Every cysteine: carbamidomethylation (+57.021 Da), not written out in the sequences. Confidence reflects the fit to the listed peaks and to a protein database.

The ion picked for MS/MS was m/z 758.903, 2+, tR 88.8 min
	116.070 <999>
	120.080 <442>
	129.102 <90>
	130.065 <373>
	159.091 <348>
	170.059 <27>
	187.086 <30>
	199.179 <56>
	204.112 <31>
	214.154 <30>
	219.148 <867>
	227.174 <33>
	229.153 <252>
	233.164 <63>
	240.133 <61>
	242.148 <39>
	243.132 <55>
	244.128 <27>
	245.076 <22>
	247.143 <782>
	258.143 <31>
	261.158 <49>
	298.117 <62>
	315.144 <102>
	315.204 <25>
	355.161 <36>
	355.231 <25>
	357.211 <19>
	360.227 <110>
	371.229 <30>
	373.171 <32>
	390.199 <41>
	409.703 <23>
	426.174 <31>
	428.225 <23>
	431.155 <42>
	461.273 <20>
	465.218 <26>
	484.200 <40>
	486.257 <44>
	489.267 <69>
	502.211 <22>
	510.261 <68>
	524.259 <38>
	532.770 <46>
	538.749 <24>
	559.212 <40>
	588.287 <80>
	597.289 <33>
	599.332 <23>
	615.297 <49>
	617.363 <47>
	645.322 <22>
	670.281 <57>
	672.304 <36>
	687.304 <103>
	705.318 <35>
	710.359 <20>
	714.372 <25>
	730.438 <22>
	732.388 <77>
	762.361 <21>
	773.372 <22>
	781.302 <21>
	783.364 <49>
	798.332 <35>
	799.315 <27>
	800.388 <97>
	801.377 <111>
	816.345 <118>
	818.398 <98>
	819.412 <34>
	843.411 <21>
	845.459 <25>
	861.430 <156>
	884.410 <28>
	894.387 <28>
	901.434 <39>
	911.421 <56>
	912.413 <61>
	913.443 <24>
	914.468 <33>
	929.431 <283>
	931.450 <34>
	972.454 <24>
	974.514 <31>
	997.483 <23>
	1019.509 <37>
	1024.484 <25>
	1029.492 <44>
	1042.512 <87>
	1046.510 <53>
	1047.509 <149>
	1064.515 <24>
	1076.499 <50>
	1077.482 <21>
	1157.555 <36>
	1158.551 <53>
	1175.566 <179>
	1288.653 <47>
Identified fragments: 116.070 -> y1, 219.148 -> a2, 247.143 -> b2, 120.080 -> immonium F, 159.091 -> immonium W, 229.153 -> y2, 1175.566 -> b9, 861.430 -> b7, 1047.509 -> b8, 360.227 -> b3, 315.144 -> int WQ, 588.287 -> b9^2, 732.388 -> b6, 489.267 -> b4, 233.164 -> int FI-CO, 240.133 -> int EK-H2O, 199.179 -> int LL-CO, 243.132 -> int IE, 1158.551 -> b9-NH3, 261.158 -> int FI, 1288.653 -> b10, 617.363 -> b5, 1029.492 -> b8-H2O, 431.155 -> int DEW, 390.199 -> int FIE, 559.212 -> int DEWQ, 242.148 -> int QL, 524.259 -> b8^2, 1019.509 -> a8, 355.161 -> int EKD-H2O, 1157.555 -> b9-H2O, 227.174 -> int LL, 373.171 -> int EKD, 258.143 -> int EK, 214.154 -> int QL-CO, 371.229 -> int IEK, 244.128 -> int KD, 714.372 -> b6-H2O, 355.231 -> int QLL, 428.225 -> int WQL, 502.211 -> int EKDE, 245.076 -> int DE, 461.273 -> a4
Interpretation: VFIEKDEWQLLP [99%]
Modifications: none
Formula: C73H109N15O20
Matched intensity: 66%
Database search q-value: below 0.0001

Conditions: The sample originates from Nitrospira moscoviensis. Recorded for this sample: run type: fraction series; strain: M-1; genome: NZ_CP011801.1; material: cells; medium: NOB mineral salts medium with nitrite; setting: membrane bioreactor, steady state; extract: soluble protein fraction, high pH reversed-phase fractionated; fraction: high pH fraction 6. Digestion protease: trypsin. Acquisition was done on Q Exactive.